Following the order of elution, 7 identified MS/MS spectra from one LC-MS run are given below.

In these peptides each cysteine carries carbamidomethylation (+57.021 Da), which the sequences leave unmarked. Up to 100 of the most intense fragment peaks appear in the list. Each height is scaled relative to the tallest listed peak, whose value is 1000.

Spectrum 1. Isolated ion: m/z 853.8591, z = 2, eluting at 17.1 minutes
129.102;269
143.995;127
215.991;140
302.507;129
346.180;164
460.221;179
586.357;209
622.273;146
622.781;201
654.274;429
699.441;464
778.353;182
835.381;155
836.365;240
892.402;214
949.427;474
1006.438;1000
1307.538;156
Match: GGNGGGPGM[Oxidation]GGGGGGGFNGNR
Reliability: highly likely, 90%
Modified residues: oxidation on M9
Intensity explained: 68%
Backbone bonds with an ion: 8 of 20
Marked peaks: 346.180 (y3), 460.221 (y4), 778.353 (y8), 835.381 (y9), 892.402 (y10), 949.427 (y11), 1006.438 (y12), 1307.538 (y15), 654.274 (y15^2+), 622.273 (y15-CH4SO^2+), 622.781 (y15-CH4SO^2+ isotope)

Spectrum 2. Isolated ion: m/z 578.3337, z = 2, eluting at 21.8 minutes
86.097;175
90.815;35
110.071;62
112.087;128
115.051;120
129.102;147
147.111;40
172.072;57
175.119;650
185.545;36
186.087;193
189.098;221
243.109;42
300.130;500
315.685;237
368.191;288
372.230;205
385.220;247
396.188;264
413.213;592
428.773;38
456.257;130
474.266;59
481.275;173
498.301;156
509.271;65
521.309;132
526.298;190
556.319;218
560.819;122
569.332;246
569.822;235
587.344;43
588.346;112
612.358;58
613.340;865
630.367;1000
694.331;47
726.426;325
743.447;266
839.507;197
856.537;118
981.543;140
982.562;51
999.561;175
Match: GGGQIIPTTRR
Reliability: almost certain, 99%
Modified residues: none
Intensity explained: 81%
Backbone bonds with an ion: 6 of 10
Marked peaks: 175.119 (y1), 630.367 (y5), 315.685 (y5^2+), 743.447 (y6), 372.230 (y6^2+), 856.537 (y7), 428.773 (y7^2+), 521.309 (y9^2+), 115.051 (b2), 172.072 (b3), 300.130 (b4), 413.213 (b5), 526.298 (b6), 981.543 (b10), 612.358 (y5-H2O), 613.340 (y5-NH3), 726.426 (y6-NH3), 839.507 (y7-NH3), 396.188 (b5-NH3), 509.271 (b6-NH3), 385.220 (a5), 498.301 (a6), 569.332 (precursor-H2O^2+), 569.822 (precursor-NH3^2+), 186.087 (internal GQ), 243.109 (internal GGQ), 456.257 (internal PTTR), 86.097 (imm. L/I), 112.087 (imm. R-NH3)

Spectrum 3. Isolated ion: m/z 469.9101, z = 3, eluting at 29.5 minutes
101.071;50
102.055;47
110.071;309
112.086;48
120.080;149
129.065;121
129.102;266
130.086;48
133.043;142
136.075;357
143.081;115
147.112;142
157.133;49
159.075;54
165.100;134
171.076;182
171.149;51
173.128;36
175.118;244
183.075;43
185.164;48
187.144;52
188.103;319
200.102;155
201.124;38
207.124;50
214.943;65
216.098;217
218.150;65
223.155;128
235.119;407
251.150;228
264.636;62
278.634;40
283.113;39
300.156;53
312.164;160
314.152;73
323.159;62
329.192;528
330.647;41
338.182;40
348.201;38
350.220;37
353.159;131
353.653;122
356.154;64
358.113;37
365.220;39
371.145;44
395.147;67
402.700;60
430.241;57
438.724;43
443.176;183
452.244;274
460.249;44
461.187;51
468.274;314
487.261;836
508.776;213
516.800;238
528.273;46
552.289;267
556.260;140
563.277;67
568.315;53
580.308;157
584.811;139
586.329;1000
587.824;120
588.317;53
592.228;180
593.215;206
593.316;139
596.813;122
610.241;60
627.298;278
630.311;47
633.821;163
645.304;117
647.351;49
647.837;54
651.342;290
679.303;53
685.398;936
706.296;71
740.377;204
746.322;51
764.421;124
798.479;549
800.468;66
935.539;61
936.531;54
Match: NTCPHIVVGTPGR
Reliability: almost certain, 99%
Modified residues: only the fixed ones
Intensity explained: 57%
Backbone bonds with an ion: 10 of 12
Marked peaks: 175.118 (y1), 329.192 (y3), 165.100 (y3^2+), 430.241 (y4), 487.261 (y5), 586.329 (y6), 685.398 (y7), 798.479 (y8), 935.539 (y9), 468.274 (y9^2+), 516.800 (y10^2+), 596.813 (y11^2+), 216.098 (b2), 610.241 (b5), 312.164 (y3-NH3), 568.315 (y6-H2O), 358.113 (b3-H2O), 592.228 (b5-H2O), 593.215 (b5-NH3), 706.296 (b6-NH3), 353.159 (b6-H2O^2+), 353.653 (b6-NH3^2+), 402.700 (b7-H2O^2+), 188.103 (a2), 159.075 (internal GT), 207.124 (internal PH-CO), 223.155 (internal HI-CO), 235.119 (internal PH), 251.150 (internal HI), 348.201 (internal PHI), 350.220 (internal HIV), 395.147 (internal CPH), 110.071 (imm. H), 112.086 (imm. R-NH3), 133.043 (imm. C(cam))
Likely interfering peptide: EGHHIALAQSFAK (3+, m/z 470.25): 147.112 (y1), 218.150 (y2), 365.220 (y3), 461.187 (b4), 580.308 (y5), 645.304 (b6), 651.342 (y6)

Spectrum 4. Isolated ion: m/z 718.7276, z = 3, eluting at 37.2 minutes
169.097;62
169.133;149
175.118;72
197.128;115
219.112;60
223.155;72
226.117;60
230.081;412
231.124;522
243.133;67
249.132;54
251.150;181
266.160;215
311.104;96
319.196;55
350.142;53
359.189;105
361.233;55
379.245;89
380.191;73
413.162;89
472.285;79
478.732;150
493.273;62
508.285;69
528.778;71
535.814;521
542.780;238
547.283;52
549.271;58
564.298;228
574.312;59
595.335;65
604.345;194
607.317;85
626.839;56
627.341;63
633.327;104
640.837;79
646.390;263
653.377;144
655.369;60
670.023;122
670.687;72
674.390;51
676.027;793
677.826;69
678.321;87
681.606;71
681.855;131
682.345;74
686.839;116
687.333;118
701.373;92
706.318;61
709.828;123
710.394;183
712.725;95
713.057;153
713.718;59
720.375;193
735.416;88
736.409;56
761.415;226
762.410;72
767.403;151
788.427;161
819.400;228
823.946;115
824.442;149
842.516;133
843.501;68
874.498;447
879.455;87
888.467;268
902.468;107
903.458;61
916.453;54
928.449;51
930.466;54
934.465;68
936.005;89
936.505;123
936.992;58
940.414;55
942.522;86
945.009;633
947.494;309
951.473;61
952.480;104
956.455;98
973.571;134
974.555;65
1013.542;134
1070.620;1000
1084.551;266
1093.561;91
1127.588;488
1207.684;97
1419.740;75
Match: KHLEINPDHPVIDTLREK
Reliability: almost certain, 99%
Modified residues: none
Intensity explained: 57%
Backbone bonds with an ion: 12 of 17
Marked peaks: 646.390 (y5), 761.415 (y6), 874.498 (y7), 973.571 (y8), 1070.620 (y9), 535.814 (y9^2+), 1207.684 (y10), 604.345 (y10^2+), 1419.740 (y12), 710.394 (y12^2+), 767.403 (y13^2+), 823.946 (y14^2+), 888.467 (y15^2+), 945.009 (y16^2+), 1013.542 (y17^2+), 676.027 (y17^3+), 266.160 (b2), 379.245 (b3), 508.285 (b4), 735.416 (b6), 947.494 (b8), 1084.551 (b9), 542.780 (b9^2+), 640.837 (b11^2+), 595.335 (y10-H2O^2+), 701.373 (y12-H2O^2+), 879.455 (y15-H2O^2+), 936.005 (y16-H2O^2+), 936.505 (y16-NH3^2+), 249.132 (b2-NH3), 361.233 (b3-H2O), 930.466 (b8-NH3), 712.725 (precursor-H2O^3+), 713.057 (precursor-NH3^3+), 169.133 (internal PV-CO), 197.128 (internal PV), 223.155 (internal HL-CO), 243.133 (internal LE), 251.150 (internal HL), 380.191 (internal HLE), 493.273 (internal HLEI), 824.442 (y14^2+ isotope)

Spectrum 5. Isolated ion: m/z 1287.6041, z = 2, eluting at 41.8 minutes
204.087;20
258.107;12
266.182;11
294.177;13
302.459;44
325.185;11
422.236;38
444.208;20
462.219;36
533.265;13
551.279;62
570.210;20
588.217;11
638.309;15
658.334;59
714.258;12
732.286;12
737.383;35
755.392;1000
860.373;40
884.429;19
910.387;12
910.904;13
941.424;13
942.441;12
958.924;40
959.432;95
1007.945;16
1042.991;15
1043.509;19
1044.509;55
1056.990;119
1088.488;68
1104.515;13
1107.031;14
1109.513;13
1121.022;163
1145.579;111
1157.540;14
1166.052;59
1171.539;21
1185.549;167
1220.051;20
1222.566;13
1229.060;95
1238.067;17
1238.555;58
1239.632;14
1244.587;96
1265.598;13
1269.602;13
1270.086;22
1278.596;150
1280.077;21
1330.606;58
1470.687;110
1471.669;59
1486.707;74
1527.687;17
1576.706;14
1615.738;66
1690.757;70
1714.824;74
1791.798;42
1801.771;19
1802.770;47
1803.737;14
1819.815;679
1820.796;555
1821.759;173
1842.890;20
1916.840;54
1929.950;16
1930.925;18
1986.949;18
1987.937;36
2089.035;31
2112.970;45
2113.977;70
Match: GGEGGETGSKVERPEGYEPPVQESV
Reliability: almost certain, 99%
Modified residues: none
Intensity explained: 75%
Backbone bonds with an ion: 18 of 24
Marked peaks: 462.219 (y4), 658.334 (y6), 755.392 (y7), 884.429 (y8), 1104.515 (y10), 1330.606 (y12), 1486.707 (y13), 1615.738 (y14), 1714.824 (y15), 1842.890 (y16), 1929.950 (y17), 1986.949 (y18), 1044.509 (y19^2+), 1166.052 (y22^2+), 588.217 (b7), 732.286 (b9), 860.373 (b10), 959.432 (b11), 1088.488 (b12), 1244.587 (b13), 1470.687 (b15), 1527.687 (b16), 1690.757 (b17), 1819.815 (b18), 910.387 (b18^2+), 1916.840 (b19), 958.924 (b19^2+), 2112.970 (b21), 1056.990 (b21^2+), 1121.022 (b22^2+), 1185.549 (b23^2+), 1229.060 (b24^2+), 444.208 (y4-H2O), 737.383 (y7-H2O), 1157.540 (y22-NH3^2+), 570.210 (b7-H2O), 714.258 (b9-H2O), 941.424 (b11-H2O), 1801.771 (b18-H2O), 1802.770 (b18-NH3), 1220.051 (b24-H2O^2+), 1791.798 (a18), 1278.596 (precursor-H2O^2+), 258.107 (internal QE), 294.177 (internal PPV), 325.185 (internal PVQ), 422.236 (internal PPVQ), 551.279 (internal PPVQE), 638.309 (internal PPVQES), 1987.937 (y18 isotope), 2113.977 (b21 isotope)

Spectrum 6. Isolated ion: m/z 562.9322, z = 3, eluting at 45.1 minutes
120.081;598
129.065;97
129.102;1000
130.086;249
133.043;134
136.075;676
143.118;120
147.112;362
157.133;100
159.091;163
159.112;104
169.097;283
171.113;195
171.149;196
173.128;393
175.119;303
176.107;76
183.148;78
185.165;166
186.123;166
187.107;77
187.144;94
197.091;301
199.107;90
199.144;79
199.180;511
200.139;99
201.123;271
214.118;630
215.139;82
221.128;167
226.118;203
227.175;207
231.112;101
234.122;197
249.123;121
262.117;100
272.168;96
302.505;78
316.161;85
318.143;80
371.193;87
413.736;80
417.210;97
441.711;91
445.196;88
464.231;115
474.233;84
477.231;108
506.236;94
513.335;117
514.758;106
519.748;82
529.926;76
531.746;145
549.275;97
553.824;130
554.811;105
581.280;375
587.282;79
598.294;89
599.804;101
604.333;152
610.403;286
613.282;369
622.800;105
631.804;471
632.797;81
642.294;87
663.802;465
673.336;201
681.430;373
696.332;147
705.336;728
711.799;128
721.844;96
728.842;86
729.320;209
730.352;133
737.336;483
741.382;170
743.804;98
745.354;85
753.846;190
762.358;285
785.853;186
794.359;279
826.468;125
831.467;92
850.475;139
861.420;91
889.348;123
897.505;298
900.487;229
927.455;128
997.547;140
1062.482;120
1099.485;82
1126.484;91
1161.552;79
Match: VNFTVDEIRGM[Oxidation]M[Oxidation]DK
Reliability: almost certain, 99%
Modified residues: oxidation on M11 and oxidation on M12
Intensity explained: 39%
Backbone bonds with an ion: 8 of 13
Marked peaks: 147.112 (y1), 441.711 (y7^2+), 506.236 (y8^2+), 1126.484 (y9), 613.282 (y10^2+), 663.802 (y11^2+), 737.336 (y12^2+), 794.359 (y13^2+), 214.118 (b2), 129.102 (y1-H2O), 130.086 (y1-NH3), 705.336 (y6-CH4SO), 474.233 (y8-CH4SO^2+), 1062.482 (y9-CH4SO), 1161.552 (y10-CH4SO), 581.280 (y10-CH4SO^2+), 631.804 (y11-CH4SO^2+), 762.358 (y13-CH4SO^2+), 785.853 (y13-NH3^2+), 197.091 (b2-NH3), 186.123 (a2), 120.081 (imm. F)

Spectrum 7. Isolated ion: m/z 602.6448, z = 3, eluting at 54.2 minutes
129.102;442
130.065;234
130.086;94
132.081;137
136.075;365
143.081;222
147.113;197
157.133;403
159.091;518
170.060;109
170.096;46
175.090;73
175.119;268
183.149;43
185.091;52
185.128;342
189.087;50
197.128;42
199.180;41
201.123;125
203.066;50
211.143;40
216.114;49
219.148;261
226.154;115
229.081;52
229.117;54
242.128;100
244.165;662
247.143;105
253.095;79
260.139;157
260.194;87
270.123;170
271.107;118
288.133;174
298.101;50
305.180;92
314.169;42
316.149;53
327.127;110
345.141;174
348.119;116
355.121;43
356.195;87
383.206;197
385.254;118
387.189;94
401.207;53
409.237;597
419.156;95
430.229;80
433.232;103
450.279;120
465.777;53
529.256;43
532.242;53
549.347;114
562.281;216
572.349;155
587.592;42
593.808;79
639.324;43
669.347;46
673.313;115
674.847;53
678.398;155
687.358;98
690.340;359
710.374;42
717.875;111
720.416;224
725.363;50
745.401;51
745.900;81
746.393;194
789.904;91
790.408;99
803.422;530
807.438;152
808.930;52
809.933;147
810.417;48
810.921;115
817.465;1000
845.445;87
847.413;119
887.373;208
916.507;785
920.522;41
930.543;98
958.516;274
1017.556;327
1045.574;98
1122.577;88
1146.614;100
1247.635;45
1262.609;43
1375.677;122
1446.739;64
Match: AASDIAMTDLPPTHPIR
Reliability: almost certain, 99%
Modified residues: none
Intensity explained: 23%
Backbone bonds with an ion: 11 of 16
Marked peaks: 175.119 (y1), 385.254 (y3), 720.416 (y6), 817.465 (y7), 409.237 (y7^2+), 930.543 (y8), 465.777 (y8^2+), 1045.574 (y9), 1146.614 (y10), 674.847 (y12^2+), 143.081 (b2), 345.141 (b4), 529.256 (b6), 327.127 (b4-H2O), 316.149 (internal SDI), 348.119 (internal MTD), 387.189 (internal ASDI), 419.156 (internal AMTD)

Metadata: The biological material was derived from Nasonia vitripennis. The peptides come from proteins digested with trypsin. The instrument used was Q Exactive HF.